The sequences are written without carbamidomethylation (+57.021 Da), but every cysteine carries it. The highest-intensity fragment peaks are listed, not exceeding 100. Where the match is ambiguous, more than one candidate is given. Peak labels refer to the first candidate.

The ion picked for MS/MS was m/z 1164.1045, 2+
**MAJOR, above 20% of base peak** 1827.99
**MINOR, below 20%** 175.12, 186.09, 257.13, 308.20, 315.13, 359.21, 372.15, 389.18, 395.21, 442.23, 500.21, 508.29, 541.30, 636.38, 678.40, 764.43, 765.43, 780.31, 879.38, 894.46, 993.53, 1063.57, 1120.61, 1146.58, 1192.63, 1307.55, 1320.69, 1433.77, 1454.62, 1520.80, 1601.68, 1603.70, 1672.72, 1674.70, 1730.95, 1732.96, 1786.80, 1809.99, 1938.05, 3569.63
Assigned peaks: y1 (175.12), y3 (395.21), y4 (508.29), y6 (678.40), y7 (765.43), y8 (894.46), y9 (993.53), y11 (1192.63), y12 (1320.69), y13 (1433.77), y14 (1520.80), y16 (1730.95), y17 (1827.99), b2 (186.09), b3 (257.13), b4 (372.15), b5 (500.21), y17-H2O (1809.99), y18-H2O (1938.05), int PPL (308.20), int ADQ (315.13), int PPLSLQ (636.38)
Candidate: ANADQPPLSLQQAVESGLLGYR, probability 99%
Formula: C101H163N29O34
Backbone bonds with an ion: 16 of 21
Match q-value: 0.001
Organism: Pseudomonas aeruginosa
Measured neutral mass: 2326.194 Da
Stretches of unproven order: A1-N2, P7-L8, Q12-A13, G17-L18, G20-Y21

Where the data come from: The analysed material came from Pseudomonas aeruginosa BWHPSA046. Experimental condition: strain: PAO1; material: total cell lysate; extract: streptavidin enrichment of desthiobiotin-clicked proteins. Digestion: trypsin. These spectra were measured on Q Exactive Plus. The software merged each recognised isotope cluster into one peak at charge 1.